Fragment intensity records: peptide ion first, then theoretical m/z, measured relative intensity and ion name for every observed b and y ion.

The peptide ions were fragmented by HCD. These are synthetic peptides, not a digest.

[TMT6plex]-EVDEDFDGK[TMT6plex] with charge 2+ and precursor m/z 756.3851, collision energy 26
-----
mass=433.297;height=100.0 "y2"
mass=1079.473;height=55.0 "b7"
mass=573.308;height=45.0 "b3"
mass=817.378;height=41.0 "b5"
mass=695.393;height=38.0 "y4"
mass=939.462;height=26.0 "y6"
mass=359.213;height=25.0 "b1"
mass=458.281;height=14.0 "b2"
mass=1153.557;height=12.0 "y8"
mass=1054.489;height=11.0 "y7"
mass=702.351;height=10.0 "b4"
mass=810.419;height=10.0 "y5"
mass=548.324;height=7.0 "y3"
mass=376.276;height=5.0 "y1"
mass=964.446;height=4.0 "b6"
mass=1136.495;height=2.0 "b8"
-----

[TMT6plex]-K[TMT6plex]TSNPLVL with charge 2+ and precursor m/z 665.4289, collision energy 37
-----
mass=445.279;height=100.0 "b4^2+"
mass=550.347;height=75.0 "b6^2+"
mass=493.805;height=59.0 "b5^2+"
mass=599.882;height=15.0 "b7^2+"
mass=889.551;height=10.0 "b4"
mass=231.170;height=3.0 "y2"
mass=441.307;height=2.0 "y4"
mass=587.428;height=2.0 "b1"
mass=775.508;height=1.0 "b3"
mass=1099.688;height=1.0 "b6"
-----

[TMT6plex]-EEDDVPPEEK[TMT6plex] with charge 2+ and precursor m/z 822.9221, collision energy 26
-----
mass=828.466;height=100.0 "y5"
mass=817.378;height=85.0 "b5"
mass=718.309;height=81.0 "b4"
mass=927.535;height=56.0 "y6"
mass=603.282;height=33.0 "b3"
mass=1042.562;height=26.0 "y7"
mass=376.276;height=17.0 "y1"
mass=505.318;height=10.0 "y2"
mass=731.414;height=10.0 "y4"
mass=1269.568;height=10.0 "b9"
mass=359.213;height=9.0 "b1"
mass=634.361;height=8.0 "y3"
mass=1140.526;height=8.0 "b8"
mass=488.255;height=7.0 "b2"
mass=1157.589;height=7.0 "y8"
mass=914.430;height=6.0 "b6"
mass=1286.631;height=5.0 "y9"
-----

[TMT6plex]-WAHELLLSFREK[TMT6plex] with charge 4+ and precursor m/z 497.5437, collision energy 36
-----
mass=487.287;height=100.0 "b2"
mass=561.348;height=89.0 "y7^2+"
mass=617.890;height=86.0 "y8^2+"
mass=377.198;height=75.0 "b4^2+"
mass=312.676;height=66.0 "b3^2+"
mass=682.411;height=63.0 "y9^2+"
mass=504.806;height=48.0 "y6^2+"
mass=505.318;height=45.0 "y2"
mass=299.178;height=37.0 "y5^3+"
mass=376.276;height=37.0 "y1"
mass=448.264;height=27.0 "y5^2+"
mass=624.346;height=27.0 "b3"
mass=416.250;height=26.0 "b1"
mass=433.740;height=22.0 "b5^2+"
mass=490.282;height=10.0 "b6^2+"
mass=753.388;height=9.0 "b4"
mass=500.963;height=5.0 "y10^3+"
mass=895.520;height=5.0 "y5"
mass=750.940;height=4.0 "y10^2+"
mass=404.748;height=3.0 "y4^2+"
mass=866.472;height=3.0 "b5"
mass=1008.604;height=3.0 "y6"
-----

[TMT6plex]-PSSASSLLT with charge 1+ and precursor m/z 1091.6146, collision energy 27
-----
mass=972.556;height=100.0 "b8"
mass=859.472;height=64.0 "b7"
mass=746.388;height=25.0 "b6"
mass=572.324;height=16.0 "b4"
mass=659.356;height=15.0 "b5"
mass=501.287;height=8.0 "b3"
mass=414.255;height=5.0 "b2"
-----

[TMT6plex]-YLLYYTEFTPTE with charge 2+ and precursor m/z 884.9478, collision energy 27
-----
mass=1423.735;height=100.0 "b9"
mass=346.161;height=94.0 "y3"
mass=1175.619;height=43.0 "b7"
mass=1322.687;height=40.0 "b8"
mass=782.465;height=26.0 "b4"
mass=945.528;height=24.0 "b5"
mass=1046.576;height=18.0 "b6"
mass=447.209;height=14.0 "y4"
mass=249.108;height=12.0 "y2"
mass=619.402;height=12.0 "b3"
mass=506.318;height=4.0 "b2"
mass=393.234;height=2.0 "b1"
mass=148.060;height=1.0 "y1"
-----

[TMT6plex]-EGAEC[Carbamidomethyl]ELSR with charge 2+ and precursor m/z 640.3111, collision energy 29
-----
mass=905.387;height=100.0 "b6"
mass=616.314;height=61.0 "b4"
mass=921.409;height=55.0 "y8"
mass=375.235;height=50.0 "y3"
mass=175.119;height=49.0 "y1"
mass=359.213;height=49.0 "b1"
mass=664.308;height=49.0 "y5"
mass=1018.471;height=45.0 "b7"
mass=1105.503;height=35.0 "b8"
mass=776.345;height=17.0 "b5"
mass=487.271;height=15.0 "b3"
mass=262.151;height=5.0 "y2"
mass=416.234;height=5.0 "b2"
mass=793.351;height=5.0 "y6"
-----

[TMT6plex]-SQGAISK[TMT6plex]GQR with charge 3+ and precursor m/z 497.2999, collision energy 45
-----
mass=175.119;height=100.0 "y1"
mass=573.319;height=87.0 "b4"
mass=502.282;height=80.0 "b3"
mass=317.202;height=34.0 "b1"
mass=658.390;height=33.0 "b9^2+"
mass=686.403;height=27.0 "b5"
mass=445.261;height=25.0 "b2"
mass=523.319;height=19.0 "y8^2+"
mass=587.349;height=13.0 "y9^2+"
mass=773.435;height=13.0 "b6"
mass=360.199;height=12.0 "y3"
mass=594.361;height=12.0 "b8^2+"
mass=804.489;height=12.0 "y5"
mass=917.573;height=10.0 "y6"
mass=565.850;height=9.0 "b7^2+"
mass=402.748;height=8.0 "y5^2+"
-----

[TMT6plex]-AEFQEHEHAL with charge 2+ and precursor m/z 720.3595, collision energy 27
-----
mass=654.812;height=100.0 "b9^2+"
mass=619.294;height=91.0 "b8^2+"
mass=340.198;height=29.0 "y3"
mass=1100.521;height=22.0 "b7"
mass=550.764;height=18.0 "b7^2+"
mass=834.419;height=9.0 "b5"
mass=971.478;height=8.0 "b6"
mass=469.241;height=7.0 "y4"
mass=606.299;height=7.0 "y5"
mass=486.243;height=4.0 "b6^2+"
mass=430.250;height=3.0 "b2"
mass=705.377;height=3.0 "b4"
mass=301.207;height=2.0 "b1"
mass=1010.469;height=2.0 "y8"
mass=577.318;height=1.0 "b3"
mass=735.342;height=1.0 "y6"
mass=1139.512;height=1.0 "y9"
-----

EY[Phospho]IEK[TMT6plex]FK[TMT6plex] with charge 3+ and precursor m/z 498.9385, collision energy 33
-----
mass=505.326;height=100.0 "y4^2+"
mass=440.805;height=85.0 "y3^2+"
mass=523.344;height=59.0 "y2"
mass=561.868;height=56.0 "y5^2+"
mass=376.276;height=44.0 "y1"
mass=373.080;height=12.0 "b2"
mass=683.383;height=7.0 "y6^2+"
mass=486.164;height=1.0 "b3"
-----

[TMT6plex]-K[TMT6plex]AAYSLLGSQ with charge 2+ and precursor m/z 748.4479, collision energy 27
-----
mass=603.387;height=100.0 "b7^2+"
mass=675.413;height=72.0 "b9^2+"
mass=631.897;height=54.0 "b8^2+"
mass=546.845;height=52.0 "b6^2+"
mass=147.076;height=17.0 "y1"
mass=234.108;height=14.0 "y2"
mass=490.302;height=12.0 "b5^2+"
mass=404.214;height=11.0 "y4"
mass=1092.682;height=10.0 "b6"
mass=1205.766;height=10.0 "b7"
mass=291.130;height=9.0 "y3"
mass=1262.787;height=6.0 "b8"
mass=729.502;height=5.0 "b3"
mass=892.566;height=5.0 "b4"
mass=979.598;height=5.0 "b5"
mass=1349.819;height=5.0 "b9"
mass=587.428;height=4.0 "b1"
mass=517.298;height=3.0 "y5"
mass=604.330;height=2.0 "y6"
mass=658.465;height=2.0 "b2"
mass=767.393;height=1.0 "y7"
-----